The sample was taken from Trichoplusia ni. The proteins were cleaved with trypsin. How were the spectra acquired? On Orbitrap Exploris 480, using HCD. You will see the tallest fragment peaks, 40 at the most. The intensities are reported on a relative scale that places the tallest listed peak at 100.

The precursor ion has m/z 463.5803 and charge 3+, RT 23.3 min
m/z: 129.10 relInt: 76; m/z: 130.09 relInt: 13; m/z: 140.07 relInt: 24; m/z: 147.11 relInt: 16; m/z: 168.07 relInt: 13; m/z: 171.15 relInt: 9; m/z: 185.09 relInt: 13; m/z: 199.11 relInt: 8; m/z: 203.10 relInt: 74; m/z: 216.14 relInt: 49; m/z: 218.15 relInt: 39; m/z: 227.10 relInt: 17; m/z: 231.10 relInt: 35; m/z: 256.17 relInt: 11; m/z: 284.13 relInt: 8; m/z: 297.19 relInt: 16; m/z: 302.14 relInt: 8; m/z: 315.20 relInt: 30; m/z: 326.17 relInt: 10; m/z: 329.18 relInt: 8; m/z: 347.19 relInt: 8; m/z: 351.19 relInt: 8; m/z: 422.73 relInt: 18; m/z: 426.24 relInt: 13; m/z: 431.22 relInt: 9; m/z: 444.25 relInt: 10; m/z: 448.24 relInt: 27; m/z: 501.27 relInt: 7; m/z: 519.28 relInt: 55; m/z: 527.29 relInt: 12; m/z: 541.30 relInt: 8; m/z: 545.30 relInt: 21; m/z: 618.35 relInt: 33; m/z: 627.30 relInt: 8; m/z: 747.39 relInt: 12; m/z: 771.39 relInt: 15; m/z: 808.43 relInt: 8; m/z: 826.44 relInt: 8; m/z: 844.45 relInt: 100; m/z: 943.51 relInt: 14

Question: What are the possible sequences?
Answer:
* TESKVPEVATEAK (confidence 99%)

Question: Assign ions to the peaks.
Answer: y1-18 at 129.10; y1-17 at 130.09; y1 at 147.11; int PE-28 at 199.11; a2 at 203.10; int SK at 216.14; y2 at 218.15; int PE at 227.10; b2 at 231.10; int ATE-18 at 284.13; int SKV-18 at 297.19; int ATE at 302.14; int SKV at 315.20; int VPE at 326.17; y3-18 at 329.18; y3 at 347.19; y8^2 at 422.73; y4-17 at 431.22; int ESKV at 444.25; y4 at 448.24; y5-18 at 501.27; y5 at 519.28; b5-18 at 527.29; b5 at 545.30; y6 at 618.35; int PEVATE at 627.30; y7 at 747.39; b7 at 771.39; y8-18 at 826.44; y8 at 844.45; y9 at 943.51

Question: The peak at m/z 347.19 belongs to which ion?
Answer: m/z 347.19 is assigned as y3, that is, the last 3 residues (EAK), charge 1+.